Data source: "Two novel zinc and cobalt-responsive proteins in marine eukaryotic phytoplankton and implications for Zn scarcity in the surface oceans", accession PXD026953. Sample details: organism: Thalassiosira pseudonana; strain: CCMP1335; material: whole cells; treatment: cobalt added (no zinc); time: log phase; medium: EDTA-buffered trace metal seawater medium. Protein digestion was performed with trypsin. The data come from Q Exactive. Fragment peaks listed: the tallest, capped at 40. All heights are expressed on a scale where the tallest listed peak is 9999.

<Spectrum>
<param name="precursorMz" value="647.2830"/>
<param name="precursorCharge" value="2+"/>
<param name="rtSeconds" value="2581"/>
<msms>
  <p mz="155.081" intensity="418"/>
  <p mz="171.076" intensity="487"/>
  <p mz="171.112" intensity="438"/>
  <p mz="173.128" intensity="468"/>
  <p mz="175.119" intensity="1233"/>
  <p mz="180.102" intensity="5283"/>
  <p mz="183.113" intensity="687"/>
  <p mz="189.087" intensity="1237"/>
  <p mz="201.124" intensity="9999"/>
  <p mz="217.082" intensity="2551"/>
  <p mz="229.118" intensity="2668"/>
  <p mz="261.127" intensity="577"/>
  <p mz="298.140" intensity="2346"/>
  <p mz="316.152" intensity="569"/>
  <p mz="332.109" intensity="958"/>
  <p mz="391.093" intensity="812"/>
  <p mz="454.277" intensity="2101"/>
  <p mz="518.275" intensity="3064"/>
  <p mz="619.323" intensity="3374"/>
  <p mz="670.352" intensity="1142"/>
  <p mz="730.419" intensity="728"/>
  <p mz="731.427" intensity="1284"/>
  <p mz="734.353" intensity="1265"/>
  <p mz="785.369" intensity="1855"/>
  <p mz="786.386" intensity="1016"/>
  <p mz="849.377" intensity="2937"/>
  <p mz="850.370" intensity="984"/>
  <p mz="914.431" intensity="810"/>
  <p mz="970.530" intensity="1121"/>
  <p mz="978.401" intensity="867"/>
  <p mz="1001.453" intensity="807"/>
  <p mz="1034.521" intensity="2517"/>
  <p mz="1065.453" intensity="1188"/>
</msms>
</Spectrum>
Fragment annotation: 175.119: y1 +R | 518.275: y4 +PM(ox)V | 619.323: y5 +T | 734.353: y6 +D | 849.377: y7 +D | 1065.453: y9 +SE | 229.118: b2 +DL | 316.152: b3 +S | 454.277: y4-CH4SO | 670.352: y6-CH4SO | 1001.453: y9-CH4SO | 298.140: b3-H2O | 201.124: a2 | 189.087: SE-CO internal | 217.082: SE internal | 332.109: SED internal
Proposed peptide: DLSEDDTPM(ox)VR (99%)
Calculated monoisotopic mass: 1292.5554 Da
Matched intensity: 65%
Bonds covered: 7 of 10
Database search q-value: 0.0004
Protein match: TOG domain-containing protein (THAPSDRAFT_24146, B8C992)
Position in protein: 297-307
Precursor neutral mass: 1292.551 Da